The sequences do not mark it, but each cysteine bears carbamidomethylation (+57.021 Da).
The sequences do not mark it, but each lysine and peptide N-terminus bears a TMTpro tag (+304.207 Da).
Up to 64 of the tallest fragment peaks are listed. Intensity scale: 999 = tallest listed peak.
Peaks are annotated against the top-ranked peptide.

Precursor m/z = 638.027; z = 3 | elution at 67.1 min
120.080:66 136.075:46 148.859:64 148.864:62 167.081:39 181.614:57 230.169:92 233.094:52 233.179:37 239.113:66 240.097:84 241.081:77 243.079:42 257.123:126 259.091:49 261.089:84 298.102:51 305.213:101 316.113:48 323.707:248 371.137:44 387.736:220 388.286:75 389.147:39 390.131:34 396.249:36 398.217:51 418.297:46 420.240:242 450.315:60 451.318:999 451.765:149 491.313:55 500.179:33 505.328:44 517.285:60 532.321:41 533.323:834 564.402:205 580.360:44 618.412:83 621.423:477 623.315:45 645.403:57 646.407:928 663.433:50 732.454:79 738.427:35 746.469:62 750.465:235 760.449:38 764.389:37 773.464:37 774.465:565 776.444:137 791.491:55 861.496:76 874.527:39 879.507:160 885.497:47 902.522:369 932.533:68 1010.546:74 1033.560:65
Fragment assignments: y1 +K 451.318, y2 +L 564.402, y3 +G 621.423, y4 +E 750.465, y5 +E 879.507, y6 +M 1010.546, b1 +D 420.240, b2 +L 533.323, b3 +L 646.407, b4 +Q 774.465, b5 +Q 902.522, b6 +M 1033.560, y4-18 732.454, y5-18 861.496, b5-17 885.497, a2 505.328, a3 618.412, a4 746.469, a5 874.527, ME-28 internal 233.094, EE-18 internal 241.081, ME-18 internal 243.079, QQ internal 257.123, EE internal 259.091, ME internal 261.089, EEG-18 internal 298.102, EEG internal 316.113, QME-18 internal 371.137, QME internal 389.147, MEE internal 390.131, cleaved tag 305.213
Candidate sequences: {"DLLQQMEEGLK": "99%"}
Mods: only the fixed ones
Chemical formula: C71[13C]14H144N16[15N]4O26S
Backbone bonds with an ion: 10 of 10
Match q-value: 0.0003
Protein match: LanC-like protein 2 (LANCL2, Q9NS86)
Location: 83-93
Protein's organism: Homo sapiens
Neutral mass: 1911.059 Da
Order not shown by the fragments: none

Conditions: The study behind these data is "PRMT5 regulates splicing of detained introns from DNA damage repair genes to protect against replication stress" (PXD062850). Sample: Homo sapiens. Protease used: trypsin. Fragment spectra were generated by HCD and measured on Orbitrap Eclipse.